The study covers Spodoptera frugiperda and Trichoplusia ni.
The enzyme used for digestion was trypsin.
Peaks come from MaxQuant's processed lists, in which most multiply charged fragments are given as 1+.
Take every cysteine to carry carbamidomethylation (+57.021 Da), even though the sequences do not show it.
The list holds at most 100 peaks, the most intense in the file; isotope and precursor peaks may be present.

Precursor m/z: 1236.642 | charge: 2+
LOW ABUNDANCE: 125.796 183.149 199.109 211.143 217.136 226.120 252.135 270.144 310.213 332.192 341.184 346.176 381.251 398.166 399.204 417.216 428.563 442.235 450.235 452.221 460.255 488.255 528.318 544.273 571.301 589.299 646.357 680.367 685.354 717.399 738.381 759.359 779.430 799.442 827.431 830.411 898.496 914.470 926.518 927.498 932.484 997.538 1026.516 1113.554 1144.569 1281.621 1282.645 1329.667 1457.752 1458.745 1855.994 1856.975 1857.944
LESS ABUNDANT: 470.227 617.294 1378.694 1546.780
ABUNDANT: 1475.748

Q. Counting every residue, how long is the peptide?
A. The peptide has 25 residues.

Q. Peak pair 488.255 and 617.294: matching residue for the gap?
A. The residue mass of glutamate (E) is 129.043, which matches the gap of 129.039.

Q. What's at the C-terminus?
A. The residue is lysine (K).

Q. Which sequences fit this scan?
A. FPTAAEPLVAPPPASPVASQPDANK (0.99)

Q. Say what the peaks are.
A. internal-PL-CO = 183.15, internal-PT = 199.11, internal-PL = 211.14, a2 = 217.14, internal-QP = 226.12, internal-PTA-H2O = 252.14, internal-PTA = 270.14, internal-PLV = 310.21, y3 = 332.19, internal-PTAA = 341.18, b3 = 346.18, internal-PLVA = 381.25, internal-PDAN = 398.17, b4-H2O = 399.20, b4 = 417.22, internal-PPPAS = 450.24, a5 = 460.26, internal-PTAAE = 470.23, b5 = 488.26, y5 = 544.27, a6 = 589.30, b6 = 617.29, y15++ = 738.38, y7 = 759.36, b8 = 827.43, y8 = 830.41, b10 = 997.54, y10 = 1026.52, y11 = 1113.55, y14 = 1378.69, y15-H2O = 1457.75, y15-NH3 = 1458.75, y15 = 1475.75, y16 = 1546.78, y19 = 1855.99

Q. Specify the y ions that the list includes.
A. y3, y5, y7, y8, y10, y11, y14, y15, y16 and y19.

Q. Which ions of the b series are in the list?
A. b3, b4, b5, b6, b8 and b10.

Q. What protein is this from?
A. Host cell factor 1 (LOC113499867, A0A7E5W6G8, Trichoplusia ni), residues 398 to 422.